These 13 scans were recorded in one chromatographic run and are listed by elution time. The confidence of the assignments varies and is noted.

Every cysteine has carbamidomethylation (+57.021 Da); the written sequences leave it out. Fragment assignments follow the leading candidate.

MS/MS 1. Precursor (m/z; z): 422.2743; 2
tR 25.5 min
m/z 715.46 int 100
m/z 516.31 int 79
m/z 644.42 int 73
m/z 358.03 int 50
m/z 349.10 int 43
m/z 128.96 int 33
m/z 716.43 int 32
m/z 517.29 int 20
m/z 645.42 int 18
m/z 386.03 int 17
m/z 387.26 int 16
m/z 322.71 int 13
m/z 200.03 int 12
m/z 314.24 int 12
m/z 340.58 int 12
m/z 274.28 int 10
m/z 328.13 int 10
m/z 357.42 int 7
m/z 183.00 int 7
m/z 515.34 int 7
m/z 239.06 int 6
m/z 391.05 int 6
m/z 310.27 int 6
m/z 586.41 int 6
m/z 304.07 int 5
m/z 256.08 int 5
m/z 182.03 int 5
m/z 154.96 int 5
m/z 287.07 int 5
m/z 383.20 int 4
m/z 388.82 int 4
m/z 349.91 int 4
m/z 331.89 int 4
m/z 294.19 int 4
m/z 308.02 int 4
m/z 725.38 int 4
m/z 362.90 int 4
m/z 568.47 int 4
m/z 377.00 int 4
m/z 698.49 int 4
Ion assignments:
| m/z | ion |
|---|---|
| 304.07 | y2 +RE |
| 516.31 | y4 +IV |
| 644.42 | y5 +K |
| 322.71 | y5^2 |
| 715.46 | y6 +A |
| 358.03 | y6^2 |
| 200.03 | b2 +KA |
| 328.13 | b3 +K |
| 287.07 | y2-NH3 |
| 386.03 | y3-NH3 |
| 698.49 | y6-NH3 |
| 182.03 | b2-H2O |
| 183.00 | b2-NH3 |
| 310.27 | b3-H2O |
| 349.10 | b6^2 or y6-H2O^2 |
| 517.29 | y4 iso1 |
| 645.42 | y5 iso1 |
| 716.43 | y6 iso1 |
Interpretation: KAKIVRE (0.99)

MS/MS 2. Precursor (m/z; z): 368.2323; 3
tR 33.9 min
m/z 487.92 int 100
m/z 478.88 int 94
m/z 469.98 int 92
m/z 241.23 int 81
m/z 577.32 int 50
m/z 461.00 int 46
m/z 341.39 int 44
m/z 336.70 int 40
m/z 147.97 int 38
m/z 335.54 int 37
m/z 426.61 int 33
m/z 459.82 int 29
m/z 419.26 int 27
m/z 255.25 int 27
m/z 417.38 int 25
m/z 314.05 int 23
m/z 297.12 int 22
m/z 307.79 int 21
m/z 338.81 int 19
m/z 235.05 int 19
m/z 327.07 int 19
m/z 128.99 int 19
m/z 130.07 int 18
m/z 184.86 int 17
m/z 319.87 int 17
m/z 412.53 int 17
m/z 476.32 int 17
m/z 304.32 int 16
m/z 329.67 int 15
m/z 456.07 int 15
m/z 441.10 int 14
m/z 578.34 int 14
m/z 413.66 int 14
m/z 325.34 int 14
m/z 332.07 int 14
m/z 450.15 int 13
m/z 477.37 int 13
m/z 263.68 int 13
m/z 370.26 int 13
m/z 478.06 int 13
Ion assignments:
| m/z | ion |
|---|---|
| 147.97 | y1 +E |
| 235.05 | y2 +S |
| 476.32 | y4 +KI |
| 577.32 | y5 +T |
| 487.92 | y9^2 |
| 263.68 | b5^2 |
| 297.12 | b3-NH3 |
| 314.05 | b3 or b6^2 |
| 578.34 | y5 iso1 |
Interpretation: KGKVLTKISE (0.99)

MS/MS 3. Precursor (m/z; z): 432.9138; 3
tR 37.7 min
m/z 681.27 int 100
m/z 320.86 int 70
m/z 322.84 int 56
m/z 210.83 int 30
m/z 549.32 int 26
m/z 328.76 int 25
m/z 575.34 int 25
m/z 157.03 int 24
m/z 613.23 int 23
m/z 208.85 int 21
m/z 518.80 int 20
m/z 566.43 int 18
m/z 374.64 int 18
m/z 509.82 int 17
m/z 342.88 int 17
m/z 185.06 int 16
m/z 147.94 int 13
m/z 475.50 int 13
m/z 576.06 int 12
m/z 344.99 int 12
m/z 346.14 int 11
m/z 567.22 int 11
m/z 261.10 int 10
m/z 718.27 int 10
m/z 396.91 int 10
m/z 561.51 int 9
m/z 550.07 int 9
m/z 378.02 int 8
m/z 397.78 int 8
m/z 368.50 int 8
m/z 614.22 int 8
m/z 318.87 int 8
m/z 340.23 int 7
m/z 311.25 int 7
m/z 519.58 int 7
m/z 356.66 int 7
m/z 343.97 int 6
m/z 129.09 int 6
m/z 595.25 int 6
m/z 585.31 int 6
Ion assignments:
| m/z | ion |
|---|---|
| 147.94 | y1 +E |
| 261.10 | y2 +L |
| 356.66 | y7^2 |
| 549.32 | y11^2 |
| 129.09 | b3^2 +AKG |
| 585.31 | b6 +KSI |
| 342.88 | b7^2 +V |
| 475.50 | b10^2 +GAH |
| 518.80 | b11^2 +S |
| 575.34 | b12^2 +L |
| 595.25 | y6-H2O |
| 509.82 | b11-H2O^2 |
| 566.43 | b12-H2O^2 |
| 613.23 | y6 or y12^2 |
Interpretation: AKGKSIVGAHSLE (0.99)

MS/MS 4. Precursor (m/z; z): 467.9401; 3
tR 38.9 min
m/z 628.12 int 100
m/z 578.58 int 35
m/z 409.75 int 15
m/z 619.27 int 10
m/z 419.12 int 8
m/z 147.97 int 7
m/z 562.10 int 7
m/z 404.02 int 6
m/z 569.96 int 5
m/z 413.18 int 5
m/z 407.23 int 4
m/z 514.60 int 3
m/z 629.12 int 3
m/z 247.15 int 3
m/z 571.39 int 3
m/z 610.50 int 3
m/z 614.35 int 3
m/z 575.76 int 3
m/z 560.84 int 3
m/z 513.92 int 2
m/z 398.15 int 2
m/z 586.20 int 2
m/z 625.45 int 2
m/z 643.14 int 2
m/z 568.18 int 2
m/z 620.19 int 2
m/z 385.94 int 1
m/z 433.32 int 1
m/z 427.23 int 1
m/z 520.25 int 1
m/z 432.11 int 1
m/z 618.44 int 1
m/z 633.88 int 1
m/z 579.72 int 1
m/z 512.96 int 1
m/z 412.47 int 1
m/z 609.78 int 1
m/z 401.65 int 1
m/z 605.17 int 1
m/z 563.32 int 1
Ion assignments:
| m/z | ion |
|---|---|
| 147.97 | y1 +E |
| 247.15 | y2 +V |
| 578.58 | b10^2 |
| 628.12 | b11^2 +V |
| 419.12 | b11^3 |
| 619.27 | b11-H2O^2 or b11-NH3^2 |
Interpretation: NLRIKKATTEVE (0.90)

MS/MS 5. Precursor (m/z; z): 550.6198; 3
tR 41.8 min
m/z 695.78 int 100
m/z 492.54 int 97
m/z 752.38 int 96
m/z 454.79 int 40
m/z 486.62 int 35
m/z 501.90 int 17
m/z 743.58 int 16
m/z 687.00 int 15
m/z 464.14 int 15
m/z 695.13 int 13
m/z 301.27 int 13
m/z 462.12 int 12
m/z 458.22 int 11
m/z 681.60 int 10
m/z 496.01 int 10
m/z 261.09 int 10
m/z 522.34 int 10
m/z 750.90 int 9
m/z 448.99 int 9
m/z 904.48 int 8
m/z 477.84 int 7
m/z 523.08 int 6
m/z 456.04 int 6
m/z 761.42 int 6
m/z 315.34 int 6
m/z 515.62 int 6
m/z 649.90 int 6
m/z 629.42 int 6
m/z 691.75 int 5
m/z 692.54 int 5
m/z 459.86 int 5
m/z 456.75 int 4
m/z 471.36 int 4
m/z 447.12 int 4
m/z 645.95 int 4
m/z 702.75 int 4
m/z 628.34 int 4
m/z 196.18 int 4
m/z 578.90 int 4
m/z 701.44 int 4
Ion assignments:
| m/z | ion |
|---|---|
| 261.09 | y2 +LE |
| 761.42 | y14^2 |
| 629.42 | b5 |
| 315.34 | b5^2 |
| 458.22 | b9^2 |
| 522.34 | b10^2 +K |
| 645.95 | b12^2 +SC |
| 695.78 | b13^2 +V |
| 464.14 | b13^3 |
| 752.38 | b14^2 +L |
| 743.58 | b7 or b14-NH3^2 |
Interpretation: KRCAIGGTAKSCVLE (0.99)

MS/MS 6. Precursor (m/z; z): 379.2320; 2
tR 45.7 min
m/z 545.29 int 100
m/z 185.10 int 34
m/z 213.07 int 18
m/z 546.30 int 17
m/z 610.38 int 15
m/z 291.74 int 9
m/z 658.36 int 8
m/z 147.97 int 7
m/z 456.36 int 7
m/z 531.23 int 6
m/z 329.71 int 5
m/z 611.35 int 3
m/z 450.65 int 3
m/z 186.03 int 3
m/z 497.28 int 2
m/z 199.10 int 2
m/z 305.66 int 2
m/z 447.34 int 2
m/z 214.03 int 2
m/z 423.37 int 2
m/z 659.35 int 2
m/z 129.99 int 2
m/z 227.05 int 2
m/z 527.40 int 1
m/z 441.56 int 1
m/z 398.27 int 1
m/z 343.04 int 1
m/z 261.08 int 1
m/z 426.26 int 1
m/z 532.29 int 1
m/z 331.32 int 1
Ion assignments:
| m/z | ion |
|---|---|
| 147.97 | y1 +E |
| 261.08 | y2 +I |
| 545.29 | y5 +GRA |
| 658.36 | y6 +I |
| 329.71 | y6^2 |
| 213.07 | b2 +VI |
| 426.26 | b4 +GR |
| 497.28 | b5 +A |
| 610.38 | b6 +I |
| 305.66 | b6^2 |
| 185.10 | a2 |
| 546.30 | y5 iso1 |
| 611.35 | b6 iso1 |
| 659.35 | y6 iso1 |
Interpretation: VIGRAIE (0.99)

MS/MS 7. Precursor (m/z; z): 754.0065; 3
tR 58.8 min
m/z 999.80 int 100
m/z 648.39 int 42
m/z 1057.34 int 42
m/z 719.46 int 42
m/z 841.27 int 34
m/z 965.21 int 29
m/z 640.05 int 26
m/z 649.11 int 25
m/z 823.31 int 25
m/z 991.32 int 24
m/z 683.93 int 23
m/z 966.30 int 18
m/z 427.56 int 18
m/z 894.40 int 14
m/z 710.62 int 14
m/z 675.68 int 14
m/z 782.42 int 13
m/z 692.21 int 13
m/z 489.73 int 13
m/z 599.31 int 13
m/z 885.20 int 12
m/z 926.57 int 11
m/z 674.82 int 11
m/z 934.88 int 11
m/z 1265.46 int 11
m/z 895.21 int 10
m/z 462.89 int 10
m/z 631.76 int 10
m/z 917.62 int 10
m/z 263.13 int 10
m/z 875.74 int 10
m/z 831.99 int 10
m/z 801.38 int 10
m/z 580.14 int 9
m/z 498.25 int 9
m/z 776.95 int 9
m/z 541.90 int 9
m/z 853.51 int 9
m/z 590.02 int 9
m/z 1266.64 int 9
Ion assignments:
| m/z | ion |
|---|---|
| 263.13 | y2 +DE |
| 580.14 | y5 +STE |
| 823.31 | y7 +DQ |
| 894.40 | y8 +A |
| 965.21 | y9 +A |
| 1265.46 | y12 +SNV |
| 782.42 | b7 |
| 853.51 | b8 +A |
| 427.56 | b8^2 |
| 462.89 | b9^2 +A |
| 498.25 | b10^2 +A |
| 541.90 | b11^2 +S |
| 648.39 | b13^2 +NV |
| 683.93 | b14^2 +A |
| 719.46 | b15^2 +A |
| 776.95 | b16^2 +D |
| 841.27 | b17^2 +Q |
| 934.88 | b19^2 +ST |
| 999.80 | b20^2 +E |
| 1057.34 | b21^2 +D |
| 674.82 | b14-H2O^2 |
| 831.99 | b17-H2O^2 |
| 895.21 | y8 iso1 |
| 966.30 | y9 iso1 |
| 1266.64 | y12 iso1 |
Interpretation: NRNNPSVAAASNVAADQSTEDE (0.99)

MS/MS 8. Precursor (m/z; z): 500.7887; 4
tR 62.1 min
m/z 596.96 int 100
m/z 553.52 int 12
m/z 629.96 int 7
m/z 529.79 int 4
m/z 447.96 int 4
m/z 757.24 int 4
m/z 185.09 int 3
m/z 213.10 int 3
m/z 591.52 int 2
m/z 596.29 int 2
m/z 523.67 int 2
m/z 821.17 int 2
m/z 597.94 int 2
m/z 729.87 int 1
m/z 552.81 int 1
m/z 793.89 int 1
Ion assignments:
| m/z | ion |
|---|---|
| 596.96 | y17^3 |
| 629.96 | y18^3 +V |
| 213.10 | b2 +LV |
| 596.29 | b6-H2O |
| 185.09 | a2 |
Interpretation: LVMAQANVSRAKAVTALKE (0.90)

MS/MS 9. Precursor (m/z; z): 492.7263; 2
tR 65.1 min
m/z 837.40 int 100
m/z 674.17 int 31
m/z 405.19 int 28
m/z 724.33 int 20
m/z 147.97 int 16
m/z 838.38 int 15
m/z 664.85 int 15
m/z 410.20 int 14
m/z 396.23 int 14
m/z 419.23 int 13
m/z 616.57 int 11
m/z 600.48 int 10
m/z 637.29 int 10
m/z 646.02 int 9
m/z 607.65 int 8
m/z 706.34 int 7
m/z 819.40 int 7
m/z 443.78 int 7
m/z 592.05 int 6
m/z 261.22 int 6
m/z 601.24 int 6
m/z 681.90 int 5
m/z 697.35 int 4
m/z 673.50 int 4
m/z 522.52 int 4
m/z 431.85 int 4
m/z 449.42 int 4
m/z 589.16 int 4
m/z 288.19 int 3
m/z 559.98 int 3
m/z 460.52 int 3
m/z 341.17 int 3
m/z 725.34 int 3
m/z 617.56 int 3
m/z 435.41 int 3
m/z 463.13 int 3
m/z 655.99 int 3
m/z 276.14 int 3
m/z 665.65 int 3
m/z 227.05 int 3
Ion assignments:
| m/z | ion |
|---|---|
| 147.97 | y1 +E |
| 261.22 | y2 +I |
| 463.13 | y4 +DS |
| 697.35 | y6 +FS |
| 288.19 | b2 +MR |
| 637.29 | b5 +FSD |
| 724.33 | b6 +S |
| 837.40 | b7 +I |
| 419.23 | b7^2 |
| 706.34 | b6-H2O |
| 819.40 | b7-H2O |
| 725.34 | b6 iso1 |
| 838.38 | b7 iso1 |
Interpretation: MRFSDSIE (0.99)

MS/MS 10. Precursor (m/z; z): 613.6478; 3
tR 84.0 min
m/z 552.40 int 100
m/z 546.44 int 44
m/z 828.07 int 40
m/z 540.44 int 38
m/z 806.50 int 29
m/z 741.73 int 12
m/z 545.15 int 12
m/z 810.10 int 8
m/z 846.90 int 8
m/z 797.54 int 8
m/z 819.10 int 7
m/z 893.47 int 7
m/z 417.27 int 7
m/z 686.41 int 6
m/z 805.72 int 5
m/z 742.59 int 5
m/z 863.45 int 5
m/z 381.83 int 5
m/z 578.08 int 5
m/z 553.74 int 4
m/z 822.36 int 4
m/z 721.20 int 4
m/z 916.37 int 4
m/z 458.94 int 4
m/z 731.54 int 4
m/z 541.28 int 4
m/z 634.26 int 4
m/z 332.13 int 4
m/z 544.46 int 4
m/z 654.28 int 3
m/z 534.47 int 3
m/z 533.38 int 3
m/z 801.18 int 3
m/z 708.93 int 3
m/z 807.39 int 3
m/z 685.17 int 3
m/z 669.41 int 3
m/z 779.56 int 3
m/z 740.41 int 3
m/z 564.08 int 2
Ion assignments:
| m/z | ion |
|---|---|
| 533.38 | y4 |
| 634.26 | y5 +T |
| 721.20 | y6 +S |
| 822.36 | y7 +T |
| 893.47 | y8 +A |
| 779.56 | y14^2 |
| 828.07 | y15^2 +P |
| 552.40 | y15^3 |
| 863.45 | y16^2 +A |
| 546.44 | y15-H2O^3 |
Interpretation: LAPLDSHLVATSTTFHE (0.99)

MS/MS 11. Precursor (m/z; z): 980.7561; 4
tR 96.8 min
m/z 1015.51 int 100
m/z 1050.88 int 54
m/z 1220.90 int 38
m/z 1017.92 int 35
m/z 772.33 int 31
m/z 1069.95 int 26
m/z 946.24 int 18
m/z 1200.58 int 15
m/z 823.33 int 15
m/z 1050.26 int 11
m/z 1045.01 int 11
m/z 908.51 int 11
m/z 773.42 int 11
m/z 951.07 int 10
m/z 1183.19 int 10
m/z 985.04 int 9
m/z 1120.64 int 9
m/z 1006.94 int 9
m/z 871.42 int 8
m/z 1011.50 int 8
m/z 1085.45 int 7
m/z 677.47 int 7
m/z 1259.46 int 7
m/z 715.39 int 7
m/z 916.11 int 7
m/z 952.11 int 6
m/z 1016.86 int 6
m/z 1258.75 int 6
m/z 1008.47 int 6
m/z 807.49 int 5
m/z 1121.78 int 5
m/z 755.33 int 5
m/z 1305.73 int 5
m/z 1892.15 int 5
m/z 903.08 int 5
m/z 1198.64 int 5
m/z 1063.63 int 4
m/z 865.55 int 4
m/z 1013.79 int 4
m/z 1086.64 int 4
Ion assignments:
| m/z | ion |
|---|---|
| 715.39 | y6 |
| 772.33 | y7 +G |
| 871.42 | y8 +V |
| 1085.45 | y10 +DV |
| 1198.64 | y11 +I |
| 1892.15 | y18 |
| 823.33 | b14^2 |
| 951.07 | b17^2 +ANA |
| 1015.51 | b18^2 +Q |
| 1063.63 | b19^2 +P |
| 1200.58 | b22^2 +GSE |
| 908.51 | b25^3 +PLL |
| 946.24 | b26^3 +I |
| 1050.26 | b29^3 +DVV |
| 755.33 | y7-NH3 |
| 1011.50 | b28-H2O^3 or b28-NH3^3 |
| 773.42 | y7 iso1 |
| 1086.64 | y10 iso1 |
Interpretation: YLEQQKRKADAEAIANAQPGSEPLLIDVVGPDQINE (0.90)

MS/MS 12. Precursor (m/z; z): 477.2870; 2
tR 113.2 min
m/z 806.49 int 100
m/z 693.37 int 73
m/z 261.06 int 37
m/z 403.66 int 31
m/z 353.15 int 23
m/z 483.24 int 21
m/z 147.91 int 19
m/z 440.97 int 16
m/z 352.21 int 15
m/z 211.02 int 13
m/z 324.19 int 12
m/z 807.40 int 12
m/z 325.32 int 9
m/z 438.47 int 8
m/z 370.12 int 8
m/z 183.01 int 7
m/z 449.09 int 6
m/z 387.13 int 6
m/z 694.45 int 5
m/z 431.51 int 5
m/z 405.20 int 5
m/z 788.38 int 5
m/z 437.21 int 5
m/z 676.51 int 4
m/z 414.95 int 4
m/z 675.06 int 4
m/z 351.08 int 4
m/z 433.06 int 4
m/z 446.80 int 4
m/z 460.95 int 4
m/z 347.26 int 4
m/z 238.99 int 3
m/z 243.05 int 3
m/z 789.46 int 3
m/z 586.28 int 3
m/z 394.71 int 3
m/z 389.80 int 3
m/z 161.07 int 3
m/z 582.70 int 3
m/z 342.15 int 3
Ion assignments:
| m/z | ion |
|---|---|
| 147.91 | y1 +E |
| 261.06 | y2 +L |
| 370.12 | b3 +QQI |
| 483.24 | b4 +I |
| 693.37 | b6 +PL |
| 806.49 | b7 +L |
| 243.05 | y2-H2O |
| 238.99 | b2-H2O |
| 352.21 | b3-H2O |
| 353.15 | b3-NH3 |
| 788.38 | b7-H2O |
| 342.15 | a3 |
| 694.45 | b6 iso1 |
Interpretation: QQIIPLLE (0.99)

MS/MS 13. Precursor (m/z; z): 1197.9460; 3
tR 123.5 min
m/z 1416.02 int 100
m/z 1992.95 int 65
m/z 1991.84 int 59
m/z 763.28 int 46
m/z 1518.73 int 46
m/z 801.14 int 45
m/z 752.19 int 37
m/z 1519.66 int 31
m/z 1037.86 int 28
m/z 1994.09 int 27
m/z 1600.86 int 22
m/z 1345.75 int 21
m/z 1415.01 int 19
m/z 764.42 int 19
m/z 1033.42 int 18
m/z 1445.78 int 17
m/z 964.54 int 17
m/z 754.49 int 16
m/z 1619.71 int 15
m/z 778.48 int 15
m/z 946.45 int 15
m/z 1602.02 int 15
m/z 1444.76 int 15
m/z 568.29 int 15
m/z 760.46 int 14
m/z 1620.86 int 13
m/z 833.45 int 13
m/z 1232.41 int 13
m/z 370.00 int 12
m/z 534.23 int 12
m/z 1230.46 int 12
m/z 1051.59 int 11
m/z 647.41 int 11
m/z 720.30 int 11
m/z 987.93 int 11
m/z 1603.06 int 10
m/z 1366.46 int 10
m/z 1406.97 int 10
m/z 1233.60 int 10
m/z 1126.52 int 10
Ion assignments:
| m/z | ion |
|---|---|
| 763.28 | y7 |
| 1518.73 | y14 |
| 1619.71 | y15 +T |
| 1991.84 | y19 |
| 1345.75 | b12 |
| 1444.76 | b13 +V |
| 1600.86 | b15 +GV |
| 801.14 | b15^2 |
| 1037.86 | b20^2 |
| 1415.01 | b27^2 |
| 764.42 | y7 iso1 |
| 1519.66 | y14 iso1 |
| 1602.02 | b15 iso1 |
| 1620.86 | y15 iso1 |
| 1992.95 | y19 iso1 |
Interpretation: VVEFPSQGKFIIVGVPGAFTPPCSSQVPGYIANE (0.60) or anything else (0.40)

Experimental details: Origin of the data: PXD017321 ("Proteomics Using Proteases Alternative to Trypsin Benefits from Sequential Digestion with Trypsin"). Sample source (organism): Schizosaccharomyces pombe OY26. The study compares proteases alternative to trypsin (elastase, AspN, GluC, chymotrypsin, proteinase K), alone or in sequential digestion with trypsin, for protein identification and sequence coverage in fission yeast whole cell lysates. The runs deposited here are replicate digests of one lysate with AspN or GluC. Cleaved with Glu-C. The instrument in this experiment was LTQ Orbitrap Elite; ions were fragmented by CID. Fragments were measured at unit resolution, so match them within 0.5 m/z.